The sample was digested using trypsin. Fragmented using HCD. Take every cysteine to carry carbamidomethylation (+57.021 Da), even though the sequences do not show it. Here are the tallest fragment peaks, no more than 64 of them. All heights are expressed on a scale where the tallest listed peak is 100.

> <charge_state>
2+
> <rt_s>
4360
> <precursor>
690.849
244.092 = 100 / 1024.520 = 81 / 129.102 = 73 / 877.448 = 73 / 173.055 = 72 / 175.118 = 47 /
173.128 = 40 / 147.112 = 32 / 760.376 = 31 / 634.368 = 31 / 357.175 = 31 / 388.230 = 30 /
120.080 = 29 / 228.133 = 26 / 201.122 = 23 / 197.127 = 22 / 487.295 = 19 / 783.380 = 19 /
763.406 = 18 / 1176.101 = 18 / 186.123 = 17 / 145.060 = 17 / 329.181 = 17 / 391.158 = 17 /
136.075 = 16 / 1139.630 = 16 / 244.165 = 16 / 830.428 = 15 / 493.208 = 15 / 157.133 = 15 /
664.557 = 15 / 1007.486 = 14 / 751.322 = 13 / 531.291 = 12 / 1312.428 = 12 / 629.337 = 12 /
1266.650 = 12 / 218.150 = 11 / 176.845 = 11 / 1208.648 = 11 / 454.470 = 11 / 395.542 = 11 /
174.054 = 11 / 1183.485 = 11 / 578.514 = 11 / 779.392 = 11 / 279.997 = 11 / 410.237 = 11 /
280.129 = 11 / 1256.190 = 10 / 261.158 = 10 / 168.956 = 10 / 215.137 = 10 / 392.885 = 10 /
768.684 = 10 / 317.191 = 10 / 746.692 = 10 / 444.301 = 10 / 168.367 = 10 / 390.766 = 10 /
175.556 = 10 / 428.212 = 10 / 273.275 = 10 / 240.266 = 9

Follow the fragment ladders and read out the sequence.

With a charge of 2+, the precursor at m/z 690.849 amounts to 1379.683 Da as a neutral molecule.

In the y series, reading runs from the C-terminus and begins at water plus a proton (19.018):
y1 175.118: +156.100 = R
y3 317.191: +142.073 = maybe A + A
y4 388.230: +71.039 = A
y5 487.295: +99.065 = V
y6 634.368: +147.073 = F
y7 763.406: +129.038 = E
y8 877.448: +114.042 = N
y9 1024.520: +147.072 = F
y11 1208.648: +184.128 = tentatively A + L/I, order unknown
What remains between the final y ion and the whole peptide (MH+)? 172.04 = tentatively D + G, order unknown

b series, N-terminal end first, starting from the mass of a proton (1.007):
b ion 173.055: +172.048 = tentatively D + G, order unknown
b ion 244.092: +71.037 = A
b ion 357.175: +113.083 = L/I

Putting the steps together: {172.048}ALFNEFVA{142.073}R. This is not a full sequence. Any L could be I.

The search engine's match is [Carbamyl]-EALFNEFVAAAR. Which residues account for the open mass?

172.048: [Carbamyl]-E, 172.048 by calculation
142.073: AA, 142.074 by calculation
Total: 1379.683 Da calculated, 1379.683 Da from the precursor.

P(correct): 0.99
Fragment matches: 120.08 is imm F, 145.06 is a1, 173.06 is b1, 175.12 is y1, 244.09 is b2, 261.16 is int(LF), 317.19 is y3, 329.18 is a3, 357.18 is b3, 388.23 is y4, 391.16 is int(FNE), 487.30 is y5, 634.37 is y6, 763.41 is y7, 877.45 is y8, 1007.49 is y9-NH3, 1024.52 is y9, 1208.65 is y11